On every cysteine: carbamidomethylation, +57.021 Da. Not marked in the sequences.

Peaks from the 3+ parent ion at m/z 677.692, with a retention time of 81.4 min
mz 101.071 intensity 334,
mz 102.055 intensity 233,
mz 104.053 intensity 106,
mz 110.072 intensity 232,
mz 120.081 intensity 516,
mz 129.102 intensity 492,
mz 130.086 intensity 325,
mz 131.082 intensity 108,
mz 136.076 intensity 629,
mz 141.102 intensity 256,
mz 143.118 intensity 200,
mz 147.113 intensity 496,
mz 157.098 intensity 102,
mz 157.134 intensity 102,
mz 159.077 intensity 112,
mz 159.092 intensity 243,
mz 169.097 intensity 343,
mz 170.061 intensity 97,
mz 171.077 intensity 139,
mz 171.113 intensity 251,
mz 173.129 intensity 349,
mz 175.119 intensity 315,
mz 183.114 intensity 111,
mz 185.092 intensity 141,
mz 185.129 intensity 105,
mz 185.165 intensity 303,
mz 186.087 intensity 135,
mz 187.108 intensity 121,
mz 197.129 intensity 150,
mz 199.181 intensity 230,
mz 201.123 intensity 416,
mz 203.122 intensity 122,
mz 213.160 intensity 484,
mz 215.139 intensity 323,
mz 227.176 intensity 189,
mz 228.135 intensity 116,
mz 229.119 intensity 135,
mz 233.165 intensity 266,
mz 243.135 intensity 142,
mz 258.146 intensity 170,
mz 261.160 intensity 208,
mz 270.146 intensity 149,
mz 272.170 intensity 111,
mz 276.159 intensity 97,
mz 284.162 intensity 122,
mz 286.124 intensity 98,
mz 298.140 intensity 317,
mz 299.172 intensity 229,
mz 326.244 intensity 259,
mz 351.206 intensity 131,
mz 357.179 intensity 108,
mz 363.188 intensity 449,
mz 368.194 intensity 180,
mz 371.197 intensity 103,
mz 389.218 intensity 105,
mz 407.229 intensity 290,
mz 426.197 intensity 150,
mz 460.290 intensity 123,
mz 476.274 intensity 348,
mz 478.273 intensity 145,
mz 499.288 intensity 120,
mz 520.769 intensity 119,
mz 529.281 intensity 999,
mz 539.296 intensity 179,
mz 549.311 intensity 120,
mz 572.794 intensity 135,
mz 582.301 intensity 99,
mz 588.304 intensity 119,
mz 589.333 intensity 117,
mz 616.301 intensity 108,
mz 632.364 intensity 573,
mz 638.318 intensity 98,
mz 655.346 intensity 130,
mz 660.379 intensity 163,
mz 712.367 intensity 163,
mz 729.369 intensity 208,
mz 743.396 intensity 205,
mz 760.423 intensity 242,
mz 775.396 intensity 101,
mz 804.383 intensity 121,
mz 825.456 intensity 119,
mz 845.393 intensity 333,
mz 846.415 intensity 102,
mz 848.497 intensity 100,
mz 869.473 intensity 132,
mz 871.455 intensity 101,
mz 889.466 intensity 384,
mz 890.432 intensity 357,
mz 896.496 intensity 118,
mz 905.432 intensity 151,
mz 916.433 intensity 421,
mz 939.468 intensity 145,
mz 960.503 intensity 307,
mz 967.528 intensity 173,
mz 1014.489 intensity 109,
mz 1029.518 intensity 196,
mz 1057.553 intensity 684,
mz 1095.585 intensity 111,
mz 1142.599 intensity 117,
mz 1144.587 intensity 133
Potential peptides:
* IGQSLSSLTSPAEQGVLSEK - high, 99%
Modified residues: none
Intensity explained: 40%
Bonds covered: 13 of 19
Matched peaks:
ion	m/z
y10^2	529.281
y10	1057.553
y6	632.364
y1	147.113
y1-H2O	129.102
y3	363.188
y8	889.466
y4	476.274
imm(Q)	101.071
y1-NH3	130.086
int. PAE	298.140
y9	960.503
b2	171.113
y7	760.423
imm(E)	102.055
b3	299.172
y7-NH3	743.396
a2	143.118
b4-H2O	368.194
y2-H2O	258.146
int. PAEQ	426.197
y11^2	572.794
y11	1144.587
b9-H2O	869.473
b7-H2O	655.346
b5	499.288
y10-NH3^2	520.769
b12	1142.599
int. TSPA	357.179
y8-H2O	871.455
y2	276.159

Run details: Organisms in this study: Homo sapiens and Mus musculus. Conditions of this sample: material: pancreatic islets. Proteolytic enzyme: trypsin. Spectra were acquired by HCD fragmentation; the instrument was Q Exactive.